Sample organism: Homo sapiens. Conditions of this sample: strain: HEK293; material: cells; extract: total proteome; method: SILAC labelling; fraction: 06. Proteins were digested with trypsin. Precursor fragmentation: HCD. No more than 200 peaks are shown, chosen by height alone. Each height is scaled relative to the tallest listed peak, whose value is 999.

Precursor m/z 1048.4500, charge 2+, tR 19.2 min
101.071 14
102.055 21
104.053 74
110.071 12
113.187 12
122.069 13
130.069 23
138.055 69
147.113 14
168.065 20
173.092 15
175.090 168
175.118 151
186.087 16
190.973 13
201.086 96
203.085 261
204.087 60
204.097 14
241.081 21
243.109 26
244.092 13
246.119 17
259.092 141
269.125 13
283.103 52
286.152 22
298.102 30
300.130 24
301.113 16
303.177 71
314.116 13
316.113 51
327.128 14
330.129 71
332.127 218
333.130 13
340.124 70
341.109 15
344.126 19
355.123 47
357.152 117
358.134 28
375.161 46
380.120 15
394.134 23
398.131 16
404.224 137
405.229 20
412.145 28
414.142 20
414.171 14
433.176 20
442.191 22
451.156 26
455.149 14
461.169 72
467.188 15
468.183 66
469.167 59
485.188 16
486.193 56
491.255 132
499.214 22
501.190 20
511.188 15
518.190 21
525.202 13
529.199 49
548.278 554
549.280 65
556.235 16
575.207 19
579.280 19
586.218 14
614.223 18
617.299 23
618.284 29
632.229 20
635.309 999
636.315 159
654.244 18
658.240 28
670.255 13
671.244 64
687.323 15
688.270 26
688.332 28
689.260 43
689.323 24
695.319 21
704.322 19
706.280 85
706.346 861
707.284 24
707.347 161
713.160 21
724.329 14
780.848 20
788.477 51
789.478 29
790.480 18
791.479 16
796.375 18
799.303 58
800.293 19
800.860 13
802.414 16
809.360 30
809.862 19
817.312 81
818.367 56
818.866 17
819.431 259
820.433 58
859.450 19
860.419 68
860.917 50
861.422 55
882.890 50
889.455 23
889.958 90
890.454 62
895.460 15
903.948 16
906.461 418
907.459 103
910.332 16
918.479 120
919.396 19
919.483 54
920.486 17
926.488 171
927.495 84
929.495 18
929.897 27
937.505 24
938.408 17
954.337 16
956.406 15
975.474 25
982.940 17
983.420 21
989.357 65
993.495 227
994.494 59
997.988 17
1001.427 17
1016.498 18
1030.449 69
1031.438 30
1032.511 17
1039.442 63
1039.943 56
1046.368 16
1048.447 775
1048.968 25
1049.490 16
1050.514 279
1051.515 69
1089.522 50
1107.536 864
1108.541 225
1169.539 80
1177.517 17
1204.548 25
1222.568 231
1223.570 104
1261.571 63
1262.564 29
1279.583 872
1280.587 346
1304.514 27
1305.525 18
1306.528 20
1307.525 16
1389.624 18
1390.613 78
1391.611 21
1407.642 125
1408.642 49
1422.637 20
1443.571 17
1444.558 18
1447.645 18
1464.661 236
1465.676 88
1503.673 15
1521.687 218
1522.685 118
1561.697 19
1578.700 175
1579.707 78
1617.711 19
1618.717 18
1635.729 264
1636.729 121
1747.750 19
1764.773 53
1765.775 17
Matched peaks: 635.309 = y6; 1279.583 = y14; 1107.536 = y12; 706.346 = y7; 1048.447 = parent²⁺; 548.278 = y5; 906.461 = y9; 1280.587 = y14+i; 1050.514 = y11; 1635.729 = y19; 203.085 = b2; 819.431 = y8; 1464.661 = y16; 1222.568 = y13; 993.495 = y10; 1108.541 = y12+i; 1521.687 = y17; 332.127 = b3; 1578.700 = y18; 175.090 = a2; 707.347 = y7+i; 636.315 = y6+i; 175.118 = y1; 259.092 = EE internal; 404.224 = y3; 491.255 = y4; 1407.642 = y15; 1636.729 = y19+i; 1522.685 = y17+i; 1223.570 = y13+i; 907.459 = y9+i; 201.086 = AE internal; 1465.676 = y16+i; 817.312 = b9; 1390.613 = y15-NH3; 1579.707 = y18+i; 104.053 = imm. M; 461.169 = b4; 330.129 = AEE internal; 303.177 = y2; 1051.515 = y11+i; 989.357 = b11; 549.280 = y5+i; 671.244 = b8-H2O; 1039.442 = parent-H2O²⁺; 1261.571 = y14-H2O; 204.087 = b2+i; 994.494 = y10+i; 799.303 = b9-H2O; 820.433 = y8+i; 1039.943 = parent-H2O²⁺+i; 818.367 = y19²⁺; 1764.773 = y20; 316.113 = EEG internal; 1089.522 = y12-H2O; 882.890 = y20²⁺; 1408.642 = y15+i; 689.260 = b8; 298.102 = EEG-H2O internal; 809.360 = y19-H2O²⁺; 618.284 = y6-NH3; 1262.564 = y14-H2O+i; 358.134 = GQGD internal; 688.332 = y7-H2O; 243.109 = GGQ internal; 1204.548 = y13-H2O; 975.474 = y10-H2O; 300.130 = GGGQ internal; 689.323 = y7-NH3; 617.299 = y6-H2O; 286.152 = y2-NH3; 695.319 = y15-H2O²⁺; 518.190 = b5; 241.081 = EE-H2O internal; 102.055 = imm. E; 1391.611 = y15-NH3+i; 405.229 = y3+i; 780.848 = y18-H2O²⁺; 632.229 = b7; 433.176 = a4; 704.322 = y15²⁺; 1617.711 = y19-H2O; 800.293 = b9-NH3; 575.207 = b6; 1747.750 = y20-NH3; 809.862 = y19-H2O²⁺+i; 1618.717 = y19-H2O+i; 1444.558 = b17-NH3; 1389.624 = y15-H2O; 1447.645 = y16-NH3; 614.223 = b7-H2O; 1443.571 = b17-H2O; 938.408 = y21-H2O²⁺; 1765.775 = y20+i; 818.866 = y19²⁺+i; 1032.511 = y11-H2O; 186.087 = GQ internal; 301.113 = QGD internal; 1503.673 = y17-H2O; 173.092 = AE-CO internal; 101.071 = imm. Q; 724.329 = y16-NH3²⁺; 244.092 = EGG internal; 314.116 = b3-H2O; 333.130 = b3+i
ID: MAEEGGGGQGDGGSSLASGSTQR
Est. probability: 99%
PTMs: none
Error: -0.9 ppm
Share of listed intensity explained: 81%
Order not shown by the fragments: M1-A2